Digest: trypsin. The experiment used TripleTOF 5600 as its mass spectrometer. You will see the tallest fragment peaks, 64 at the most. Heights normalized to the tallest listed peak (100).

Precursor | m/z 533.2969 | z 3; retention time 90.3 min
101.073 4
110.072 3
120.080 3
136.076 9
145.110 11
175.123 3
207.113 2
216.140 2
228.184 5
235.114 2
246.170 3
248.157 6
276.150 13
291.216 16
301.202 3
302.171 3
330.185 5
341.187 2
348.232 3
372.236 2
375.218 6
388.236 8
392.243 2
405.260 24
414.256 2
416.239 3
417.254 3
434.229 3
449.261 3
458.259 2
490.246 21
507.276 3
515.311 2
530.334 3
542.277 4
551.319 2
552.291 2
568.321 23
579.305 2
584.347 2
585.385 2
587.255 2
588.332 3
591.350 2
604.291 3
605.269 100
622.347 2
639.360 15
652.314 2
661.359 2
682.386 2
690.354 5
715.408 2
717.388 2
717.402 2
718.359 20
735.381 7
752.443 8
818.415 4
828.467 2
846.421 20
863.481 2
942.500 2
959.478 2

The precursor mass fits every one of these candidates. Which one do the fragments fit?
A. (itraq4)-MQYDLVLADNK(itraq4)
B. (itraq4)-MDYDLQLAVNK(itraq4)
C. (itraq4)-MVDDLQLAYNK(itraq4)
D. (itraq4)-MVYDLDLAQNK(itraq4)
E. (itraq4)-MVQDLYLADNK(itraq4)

Answer C: (itraq4)-MVDDLQLAYNK(itraq4).

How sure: 99%
Fragment matches:
m/z 605.27: b4+
m/z 405.26: y2+
m/z 568.32: y3+
m/z 490.25: b3+
m/z 718.36: b5+
m/z 846.42: b6+
m/z 291.22: y1+
m/z 639.36: y4+
m/z 276.15: b1+
m/z 145.11: tag ion
m/z 136.08: immonium Y
m/z 752.44: y5+
m/z 388.24: y2-NH3+
m/z 375.22: b2+
m/z 248.16: a1+
m/z 818.42: a6+
m/z 863.48: y6-NH3+
m/z 587.26: b4-H2O+